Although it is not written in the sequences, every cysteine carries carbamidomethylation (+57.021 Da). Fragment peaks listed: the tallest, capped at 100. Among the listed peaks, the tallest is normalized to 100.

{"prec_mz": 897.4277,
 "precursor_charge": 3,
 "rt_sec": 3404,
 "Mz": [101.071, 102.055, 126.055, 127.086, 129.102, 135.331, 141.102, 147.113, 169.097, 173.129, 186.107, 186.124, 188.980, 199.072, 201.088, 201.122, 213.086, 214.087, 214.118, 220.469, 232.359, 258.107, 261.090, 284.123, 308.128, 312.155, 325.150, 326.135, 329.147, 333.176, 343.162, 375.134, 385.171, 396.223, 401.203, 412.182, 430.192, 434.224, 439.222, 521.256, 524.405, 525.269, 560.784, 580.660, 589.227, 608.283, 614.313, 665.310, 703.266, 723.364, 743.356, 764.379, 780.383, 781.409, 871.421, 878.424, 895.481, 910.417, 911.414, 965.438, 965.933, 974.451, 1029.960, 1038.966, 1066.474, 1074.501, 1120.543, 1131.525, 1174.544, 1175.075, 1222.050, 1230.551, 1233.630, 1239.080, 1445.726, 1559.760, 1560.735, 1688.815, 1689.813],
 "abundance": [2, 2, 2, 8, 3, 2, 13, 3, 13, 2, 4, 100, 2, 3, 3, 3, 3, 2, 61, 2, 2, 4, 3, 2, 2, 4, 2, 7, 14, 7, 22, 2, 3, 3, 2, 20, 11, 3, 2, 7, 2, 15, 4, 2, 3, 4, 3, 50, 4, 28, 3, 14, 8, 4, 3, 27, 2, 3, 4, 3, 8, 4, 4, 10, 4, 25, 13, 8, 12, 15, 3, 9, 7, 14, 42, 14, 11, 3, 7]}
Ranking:
1) NVESIAEQMENPDLKNVGSSTGEKN, probability 99%
Chemical formula: C109H180N32O45S
Monoisotopic mass: 2689.2501 Da
Mass error: +4.1 ppm
Explained intensity: 70%
Taxon: Homo sapiens
Neutral mass: 2689.261 Da
Annotated peaks: 101.07 Q immonium | 102.06 E immonium | 173.13 internal-SI-CO | 186.12 a2 | 201.09 internal-AE | 201.12 internal-SI | 213.09 internal-PD | 214.12 b2 | 258.11 internal-EQ | 261.09 internal-ME | 325.15 b3-H2O | 326.14 b3-NH3 | 329.15 internal-AEQ | 343.16 b3 | 375.13 internal-MEN | 401.20 internal-ESIA | 412.18 b4-H2O | 430.19 b4 | 525.27 b5-H2O | 560.78 y11^2+ | 614.31 b6 | 723.36 y14^2+ | 743.36 b7 | 780.38 y15^2+ | 871.42 b8 | 878.42 y9 | 910.42 y17^2+ | 965.44 y18-H2O^2+ | 965.93 y18-NH3^2+ | 974.45 y18^2+ | 1029.96 y19-H2O^2+ | 1038.97 y19^2+ | 1074.50 y20^2+ | 1120.54 y11 | 1174.54 y22^2+ | 1230.55 y23-NH3^2+ | 1233.63 y12 | 1239.08 y23^2+ | 1445.73 y14 | 1559.76 y15 | 1688.82 y16 | 1689.81 y16 isotope

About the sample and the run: The material is from Homo sapiens. MS2 fragmentation method: HCD.